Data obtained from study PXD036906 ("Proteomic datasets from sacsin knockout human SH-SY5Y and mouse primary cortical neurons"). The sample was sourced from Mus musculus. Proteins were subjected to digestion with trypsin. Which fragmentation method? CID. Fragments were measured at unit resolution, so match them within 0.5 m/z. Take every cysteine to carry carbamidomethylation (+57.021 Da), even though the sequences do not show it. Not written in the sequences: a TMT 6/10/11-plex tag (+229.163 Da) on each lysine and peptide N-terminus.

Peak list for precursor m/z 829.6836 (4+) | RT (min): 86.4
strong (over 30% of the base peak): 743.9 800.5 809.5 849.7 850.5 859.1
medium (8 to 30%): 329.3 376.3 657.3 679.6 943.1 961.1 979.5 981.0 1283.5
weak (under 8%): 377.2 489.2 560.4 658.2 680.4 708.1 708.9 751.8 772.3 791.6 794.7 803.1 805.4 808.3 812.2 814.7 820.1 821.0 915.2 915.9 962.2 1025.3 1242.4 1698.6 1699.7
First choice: QVSVTNDGSQLGALVPSECGDLSDPALK
Confidence in the match: 0.90
Molecular formula: C135[13C]8H237N35[15N]2O50S
Calculated mass: 3314.7070 Da
Intensity explained: 62%
Cleavages seen: 9 of 27
Identified fragments: 329.3 = y4²⁺; 376.3 = y1; 377.2 = y1 M+1; 489.2 = y2; 560.4 = y3; 657.3 = y4; 658.2 = y4 M+1; 679.6 = b11²⁺; 772.3 = y5; 800.5 = b14²⁺; 809.5 = y13²⁺; 849.7 = b15²⁺; 859.1 = y14²⁺; 915.9 = y15²⁺; 979.5 = y17²⁺; 1699.7 = y14-NH3